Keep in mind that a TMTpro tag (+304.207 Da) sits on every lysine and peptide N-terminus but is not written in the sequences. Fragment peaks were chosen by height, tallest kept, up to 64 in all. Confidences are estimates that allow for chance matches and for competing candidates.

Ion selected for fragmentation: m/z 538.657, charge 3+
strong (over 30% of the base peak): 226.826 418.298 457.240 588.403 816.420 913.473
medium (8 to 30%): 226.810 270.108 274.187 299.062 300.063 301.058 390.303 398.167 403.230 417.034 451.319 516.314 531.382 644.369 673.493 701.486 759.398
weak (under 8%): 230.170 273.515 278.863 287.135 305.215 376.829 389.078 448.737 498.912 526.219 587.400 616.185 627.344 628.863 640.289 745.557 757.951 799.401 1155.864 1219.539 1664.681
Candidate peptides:
* LIGLPGDQIEVR | 99%
Explained intensity: 68%; Bonds covered: 10 of 11; Organism: Bdellovibrio bacteriovorus; Observed mass: 1612.949 Da; Stretches of unproven order: V11-R12
Identified fragments: y2 274.187, y3 403.230, y4 516.314, y5 644.369, y6 759.398, y7 816.420, y8 913.473, y8 2+ 457.240, b1 418.298, b2 531.382, b3 588.403, b4 701.486, y5-NH3 627.344, a1 390.303, a4 673.493, int(PGD) 270.108, int(PGDQ) 398.167, int(PGDQIE) 640.289, whole tag 305.215

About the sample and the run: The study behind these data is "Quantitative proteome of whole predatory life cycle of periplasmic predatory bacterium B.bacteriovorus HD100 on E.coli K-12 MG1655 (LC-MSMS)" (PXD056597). Source species: Bdellovibrio bacteriovorus HD100. Cleavage enzyme: trypsin. Spectrometer: Orbitrap Fusion Lumos.